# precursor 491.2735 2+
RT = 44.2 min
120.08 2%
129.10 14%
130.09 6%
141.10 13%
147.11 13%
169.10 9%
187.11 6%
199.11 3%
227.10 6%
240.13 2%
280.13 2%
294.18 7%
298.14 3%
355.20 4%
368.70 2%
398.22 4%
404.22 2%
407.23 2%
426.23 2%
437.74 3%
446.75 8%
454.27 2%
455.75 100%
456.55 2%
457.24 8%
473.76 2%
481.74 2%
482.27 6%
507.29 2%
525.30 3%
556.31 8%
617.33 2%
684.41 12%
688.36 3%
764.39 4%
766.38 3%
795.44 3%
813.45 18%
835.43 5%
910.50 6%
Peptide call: APEKVYFK
Assignment confidence: high, 99%
Also possible: nothing close
Modifications: none
Precursor error: -0.7 ppm
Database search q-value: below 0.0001
Neutral mass: 980.532 Da
Peaks accounted for:
- 120.08: immonium F
- 129.10: y1-H2O
- 130.09: y1-NH3
- 141.10: a2
- 147.11: y1
- 169.10: b2
- 199.11: int PE-CO
- 227.10: int PE
- 280.13: b3-H2O
- 294.18: y2
- 298.14: b3
- 355.20: int PEK
- 398.22: y6-H2O++
- 407.23: y6++
- 426.23: b4
- 446.75: y7-H2O++
- 454.27: int PEKV
- 455.75: y7++
- 457.24: y3
- 482.27: parent-H2O++
- 507.29: b5-H2O
- 525.30: b5
- 556.31: y4
- 617.33: int PEKVY
- 684.41: y5
- 688.36: b6
- 764.39: int PEKVYF
- 795.44: y6-H2O
- 813.45: y6
- 835.43: b7
- 910.50: y7

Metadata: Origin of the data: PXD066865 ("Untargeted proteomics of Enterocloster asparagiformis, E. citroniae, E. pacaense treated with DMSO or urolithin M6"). The proteins were cleaved with trypsin. Run on Orbitrap Fusion.